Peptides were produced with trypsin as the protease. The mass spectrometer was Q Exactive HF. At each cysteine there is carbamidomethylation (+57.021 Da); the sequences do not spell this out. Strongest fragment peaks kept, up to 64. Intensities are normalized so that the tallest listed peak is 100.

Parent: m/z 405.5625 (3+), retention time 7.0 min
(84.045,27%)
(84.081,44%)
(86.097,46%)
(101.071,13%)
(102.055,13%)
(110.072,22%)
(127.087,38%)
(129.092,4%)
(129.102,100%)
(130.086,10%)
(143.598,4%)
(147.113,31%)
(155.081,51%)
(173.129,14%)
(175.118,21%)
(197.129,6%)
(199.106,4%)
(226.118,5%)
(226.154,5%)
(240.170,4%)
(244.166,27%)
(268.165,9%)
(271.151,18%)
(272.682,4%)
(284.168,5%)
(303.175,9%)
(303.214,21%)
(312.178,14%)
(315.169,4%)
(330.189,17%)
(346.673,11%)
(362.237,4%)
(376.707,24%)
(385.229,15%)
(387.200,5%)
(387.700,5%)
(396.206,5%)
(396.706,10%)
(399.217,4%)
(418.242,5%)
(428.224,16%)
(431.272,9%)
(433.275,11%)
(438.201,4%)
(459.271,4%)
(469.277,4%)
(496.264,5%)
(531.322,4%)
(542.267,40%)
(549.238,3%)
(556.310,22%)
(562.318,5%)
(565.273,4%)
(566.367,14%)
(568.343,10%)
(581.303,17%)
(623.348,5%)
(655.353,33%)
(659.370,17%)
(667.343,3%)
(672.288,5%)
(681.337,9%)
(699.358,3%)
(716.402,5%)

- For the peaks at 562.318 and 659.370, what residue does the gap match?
  The gap equals 97.052 and corresponds to proline (P), which has a residue mass of 97.053.

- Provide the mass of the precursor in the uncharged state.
  Mass (neutral) 1213.666 Da, computed as (m/z − 1.00728) × 3.

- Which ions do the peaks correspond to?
    84.045 imm. E-H2O
  84.081 imm. K-NH3
  86.097 imm. L/I
  101.071 imm. Q
  102.055 imm. E
  129.102 y1-H2O
  130.086 y1-NH3
  147.113 y1
  330.189 y6++
  362.237 y3
  387.700 y7++
  433.275 y4
  556.310 b5
  562.318 y5
  659.370 y6

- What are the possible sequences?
  KIAQDPEASKK, probability 99%